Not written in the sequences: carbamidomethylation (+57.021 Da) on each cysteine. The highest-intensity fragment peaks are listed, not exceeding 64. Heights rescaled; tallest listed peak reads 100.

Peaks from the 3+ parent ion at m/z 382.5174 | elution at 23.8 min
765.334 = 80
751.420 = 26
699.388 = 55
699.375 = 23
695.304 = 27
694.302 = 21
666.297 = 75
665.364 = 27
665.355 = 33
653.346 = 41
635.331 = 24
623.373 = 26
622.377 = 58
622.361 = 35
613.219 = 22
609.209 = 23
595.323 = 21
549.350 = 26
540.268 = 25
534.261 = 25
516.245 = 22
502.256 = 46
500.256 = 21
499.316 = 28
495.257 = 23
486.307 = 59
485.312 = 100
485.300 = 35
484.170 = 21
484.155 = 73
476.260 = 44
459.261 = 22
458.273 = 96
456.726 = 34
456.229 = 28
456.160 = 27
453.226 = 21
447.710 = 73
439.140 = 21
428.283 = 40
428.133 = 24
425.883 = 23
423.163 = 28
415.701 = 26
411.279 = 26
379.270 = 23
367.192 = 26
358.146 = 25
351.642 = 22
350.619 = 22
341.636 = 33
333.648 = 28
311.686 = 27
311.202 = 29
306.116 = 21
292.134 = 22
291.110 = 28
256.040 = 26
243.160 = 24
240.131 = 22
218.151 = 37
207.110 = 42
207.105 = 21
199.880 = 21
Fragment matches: 485.312 -> y5; 447.710 -> y8-NH3++; 207.110 -> a2; 428.283 -> y4; 218.151 -> y2; 622.361 -> y6; 456.229 -> y8++; 311.686 -> y6++; 751.420 -> y7; 243.160 -> y5++
Putative peptide: SFCEHGPLAK
Certainty: 99%
Other candidates: n/a
Chemical formula: C50H76N14O15S | Theoretical neutral mass: 1144.5335 Da | Share of listed intensity explained: 20% | Cleavages seen: 6 of 9 | Protein: Elongation factor 2 (NEF87_001175, A0ABY6HN09) | Stretches of unproven order: S1-F2, P7-L8, A9-K10

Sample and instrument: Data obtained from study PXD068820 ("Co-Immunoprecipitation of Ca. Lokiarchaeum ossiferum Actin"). The sample under study is from Candidatus Lokiarchaeum ossiferum. Sample conditions: material: formaldehyde-crosslinked cell lysate; treatment: anti-Lokiactin antibody pull-down; extract: immunoprecipitation, on-bead digest. The enzyme used for digestion was trypsin. MS instrument: timsTOF HT.